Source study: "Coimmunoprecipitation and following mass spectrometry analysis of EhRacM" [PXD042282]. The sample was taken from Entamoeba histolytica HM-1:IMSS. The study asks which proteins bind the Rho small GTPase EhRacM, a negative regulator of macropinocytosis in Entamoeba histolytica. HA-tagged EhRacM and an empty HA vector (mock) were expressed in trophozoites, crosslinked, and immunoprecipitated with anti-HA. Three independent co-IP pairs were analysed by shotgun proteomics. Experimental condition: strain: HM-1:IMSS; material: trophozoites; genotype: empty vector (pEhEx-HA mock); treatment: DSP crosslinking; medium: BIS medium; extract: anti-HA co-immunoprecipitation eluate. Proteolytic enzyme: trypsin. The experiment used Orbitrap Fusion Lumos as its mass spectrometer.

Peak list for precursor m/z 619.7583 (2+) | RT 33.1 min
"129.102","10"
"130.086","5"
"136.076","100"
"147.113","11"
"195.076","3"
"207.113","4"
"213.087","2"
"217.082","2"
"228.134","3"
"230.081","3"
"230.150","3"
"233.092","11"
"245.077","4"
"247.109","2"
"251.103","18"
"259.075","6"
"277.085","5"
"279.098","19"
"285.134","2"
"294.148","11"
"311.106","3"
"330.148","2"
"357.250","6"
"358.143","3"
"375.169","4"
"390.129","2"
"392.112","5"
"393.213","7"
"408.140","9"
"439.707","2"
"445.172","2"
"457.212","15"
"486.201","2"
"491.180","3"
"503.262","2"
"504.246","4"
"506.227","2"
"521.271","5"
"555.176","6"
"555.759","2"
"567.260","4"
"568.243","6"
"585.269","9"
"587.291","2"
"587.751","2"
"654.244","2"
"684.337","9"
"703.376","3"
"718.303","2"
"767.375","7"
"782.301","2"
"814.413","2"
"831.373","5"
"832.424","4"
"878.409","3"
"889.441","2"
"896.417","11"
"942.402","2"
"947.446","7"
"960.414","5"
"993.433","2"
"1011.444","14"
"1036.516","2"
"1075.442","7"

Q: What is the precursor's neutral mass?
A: (m/z − 1.00728) × 2 = 1237.502 Da.

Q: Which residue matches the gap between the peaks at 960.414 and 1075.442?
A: Between the peaks lies a gap of 115.028, matching aspartate (D), for which the residue mass is 115.027.

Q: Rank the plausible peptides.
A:
  YDEM[Oxidation]VQYM[Oxidation]K (confidence 99%)

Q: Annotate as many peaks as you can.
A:
* 129.102 = y1-H2O
* 130.086 = y1-NH3
* 136.076 = imm. Y
* 147.113 = y1
* 217.082 = internal DE-CO
* 228.134 = internal VQ
* 230.150 = y2-CH4SO
* 245.077 = internal DE
* 247.109 = internal M[Oxidation]V
* 251.103 = a2
* 259.075 = internal EM[Oxidation]-H2O
* 277.085 = internal EM[Oxidation]
* 279.098 = b2
* 294.148 = y2
* 311.106 = internal YM[Oxidation]
* 375.169 = internal M[Oxidation]VQ
* 390.129 = b3-H2O
* 392.112 = internal DEM[Oxidation]
* 393.213 = y3-CH4SO
* 408.140 = b3
* 457.212 = y3
* 491.180 = b4-CH4SO
* 521.271 = y4-CH4SO
* 555.176 = b4
* 567.260 = y4-H2O
* 568.243 = y4-NH3
* 585.269 = y4
* 654.244 = b5
* 684.337 = y5
* 718.303 = b6-CH4SO
* 767.375 = y6-CH4SO
* 782.301 = b6
* 831.373 = y6
* 896.417 = y7-CH4SO
* 942.402 = y7-H2O
* 960.414 = y7
* 1011.444 = y8-CH4SO
* 1075.442 = y8

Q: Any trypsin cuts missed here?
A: No missed sites.

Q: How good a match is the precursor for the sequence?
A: The mass error is +2.0 ppm, as the calculated m/z is 619.7570.

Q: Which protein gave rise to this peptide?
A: 14-3-3 protein 3 (EHI_006810, P42650), residues 21 to 29.